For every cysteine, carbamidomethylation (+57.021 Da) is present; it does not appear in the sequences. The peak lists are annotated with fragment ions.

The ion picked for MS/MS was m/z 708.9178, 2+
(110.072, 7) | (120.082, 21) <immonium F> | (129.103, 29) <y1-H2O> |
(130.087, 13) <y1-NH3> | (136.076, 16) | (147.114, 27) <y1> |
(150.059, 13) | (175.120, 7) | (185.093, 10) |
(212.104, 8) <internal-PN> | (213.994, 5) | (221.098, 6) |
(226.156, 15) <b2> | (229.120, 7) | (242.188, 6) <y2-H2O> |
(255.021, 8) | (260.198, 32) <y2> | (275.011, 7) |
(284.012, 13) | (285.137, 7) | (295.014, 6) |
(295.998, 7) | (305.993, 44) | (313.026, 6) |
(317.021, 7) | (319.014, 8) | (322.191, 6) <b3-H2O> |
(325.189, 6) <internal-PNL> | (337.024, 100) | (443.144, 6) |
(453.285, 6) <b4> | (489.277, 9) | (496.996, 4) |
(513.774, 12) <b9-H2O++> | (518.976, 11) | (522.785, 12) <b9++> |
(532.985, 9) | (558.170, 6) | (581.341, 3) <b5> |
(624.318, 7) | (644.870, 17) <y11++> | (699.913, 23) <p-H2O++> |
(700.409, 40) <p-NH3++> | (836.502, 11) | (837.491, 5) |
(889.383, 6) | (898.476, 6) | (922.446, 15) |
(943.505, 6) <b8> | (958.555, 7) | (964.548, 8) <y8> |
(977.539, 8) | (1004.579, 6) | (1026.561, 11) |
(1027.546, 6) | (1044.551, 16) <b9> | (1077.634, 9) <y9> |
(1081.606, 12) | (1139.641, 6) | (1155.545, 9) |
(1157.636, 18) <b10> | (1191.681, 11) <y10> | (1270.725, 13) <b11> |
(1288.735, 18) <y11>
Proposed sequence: KPNLQTFNTILK, probability 99%
Modified residues: none
Bonds covered: 9 of 11
Protein: Small ribosomal subunit protein mS39 (PTCD3, Q96EY7)
Protein positions: 329-340
Precursor neutral mass: 1415.821 Da

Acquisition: Sampled organism(s): Homo sapiens. Ion dissociation was performed by HCD.